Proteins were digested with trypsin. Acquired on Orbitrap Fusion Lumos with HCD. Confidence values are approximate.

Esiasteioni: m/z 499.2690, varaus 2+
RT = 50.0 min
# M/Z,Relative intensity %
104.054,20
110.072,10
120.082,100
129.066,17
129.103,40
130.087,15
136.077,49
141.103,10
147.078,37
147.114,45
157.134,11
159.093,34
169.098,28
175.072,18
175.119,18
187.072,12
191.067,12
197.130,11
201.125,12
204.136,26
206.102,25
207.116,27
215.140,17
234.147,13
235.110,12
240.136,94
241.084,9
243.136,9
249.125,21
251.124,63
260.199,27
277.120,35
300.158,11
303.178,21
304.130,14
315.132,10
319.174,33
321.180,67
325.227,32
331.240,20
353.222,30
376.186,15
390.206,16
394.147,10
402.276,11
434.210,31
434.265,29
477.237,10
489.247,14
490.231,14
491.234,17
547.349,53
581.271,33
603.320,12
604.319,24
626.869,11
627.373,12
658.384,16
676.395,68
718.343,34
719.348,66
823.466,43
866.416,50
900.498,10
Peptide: SSFEIISSK
Probability: 0.99
Theoretical neutral mass: 996.5128 Da; Matched intensity: 34%; Observed mass: 996.523 Da; Order not fixed by the main ion series: none
Fragment ions:
147.114	y1
234.147	y2
321.180	y3
434.265	y4
547.349	y5
676.395	y6
823.466	y7
175.072	b2
129.103	y1-H2O
130.087	y1-NH3
658.384	y6-H2O
304.130	b3-H2O
147.078	a2
390.206	internal FEI
477.237	internal SFEI
120.082	imm. F